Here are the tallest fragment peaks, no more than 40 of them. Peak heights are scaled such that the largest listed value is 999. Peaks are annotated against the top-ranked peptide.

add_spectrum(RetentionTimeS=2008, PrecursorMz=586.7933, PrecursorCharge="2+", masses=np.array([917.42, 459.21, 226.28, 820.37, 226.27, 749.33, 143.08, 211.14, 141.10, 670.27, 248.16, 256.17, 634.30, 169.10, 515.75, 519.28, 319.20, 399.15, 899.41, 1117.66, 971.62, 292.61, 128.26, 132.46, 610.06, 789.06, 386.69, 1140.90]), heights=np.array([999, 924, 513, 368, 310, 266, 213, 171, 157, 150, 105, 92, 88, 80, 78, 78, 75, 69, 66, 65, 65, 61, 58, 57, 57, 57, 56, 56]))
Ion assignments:
ion	m/z
y9+	917.42
y9++	459.21
y8+	820.37
y7+	749.33
b2+	143.08
int LP	211.14
int PA-CO	141.10
y2+	248.16
b3+	256.17
y6+	634.30
int PA	169.10
y10++	515.75
y5+	519.28
y3+	319.20
int PADD	399.15
y9-H2O+	899.41
Top hit: AALPADDAEATK
Match probability: 99%
Competing matches: none found
Mods: none; Elemental formula: C49H81N13O20; Monoisotopic mass: 1171.5721 Da; Error: -0.0 ppm; Backbone bonds with an ion: 8 of 11; Precursor neutral mass: 1171.572 Da

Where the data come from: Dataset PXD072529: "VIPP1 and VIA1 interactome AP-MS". The study covers Synechocystis sp. PCC 6803 and Chlamydomonas reinhardtii. Sample details: extract: co-immunoprecipitation eluate, in-gel trypsin digest. Proteins were proteolysed with trypsin. Fragmented using HCD.